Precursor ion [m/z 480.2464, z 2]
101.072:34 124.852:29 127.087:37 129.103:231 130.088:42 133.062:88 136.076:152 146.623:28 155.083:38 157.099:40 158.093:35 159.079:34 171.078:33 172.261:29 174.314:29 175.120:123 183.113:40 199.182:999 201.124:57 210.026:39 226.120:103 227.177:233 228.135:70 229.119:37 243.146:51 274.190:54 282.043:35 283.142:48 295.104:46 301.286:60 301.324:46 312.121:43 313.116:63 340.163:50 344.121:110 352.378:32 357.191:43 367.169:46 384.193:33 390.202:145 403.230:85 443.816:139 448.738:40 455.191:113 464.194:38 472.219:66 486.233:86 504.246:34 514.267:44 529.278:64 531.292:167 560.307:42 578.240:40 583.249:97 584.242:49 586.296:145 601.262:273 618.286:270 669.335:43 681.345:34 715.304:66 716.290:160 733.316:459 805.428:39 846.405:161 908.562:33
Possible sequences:
#1 ILDGGNKEN - secure, 99%
PTMs: none; Monoisotopic mass: 958.4720 Da; Mass error: +6.5 ppm; Intensity explained: 52%; Cleavages seen: 6 of 8; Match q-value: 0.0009; Species: Homo sapiens; Measured neutral mass: 958.478 Da
Identified fragments: 199.182: a2, 733.316: y7, 601.262: y6-NH3, 618.286: y6, 227.177: b2, 846.405: y8, 716.290: y7-NH3, 390.202: y3, 344.121: int DGGN, 133.062: y1, 486.233: y4-H2O, 715.304: y7-H2O, 201.124: int LD-CO, 243.146: int NK, 357.191: int GGNK, 229.119: int LD, 504.246: y4

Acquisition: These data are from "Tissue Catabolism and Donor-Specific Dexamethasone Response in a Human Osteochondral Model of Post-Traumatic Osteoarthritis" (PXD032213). Sample origin: Homo sapiens. Experimental condition: material: explant culture medium; clinical group: normal (Collins grade 0-1); treatment: mechanical injury + TNF-alpha/IL-6/sIL-6R; dose: 60% strain impact; 25 ng/mL TNF-alpha + 50 ng/mL IL-6 + 250 ng/mL sIL-6R; time: pooled medium days 3-21; medium: low-glucose phenol red-free DMEM. Digestion enzyme: trypsin. Acquisition details: instrument Q Exactive HF-X, fragmentation HCD.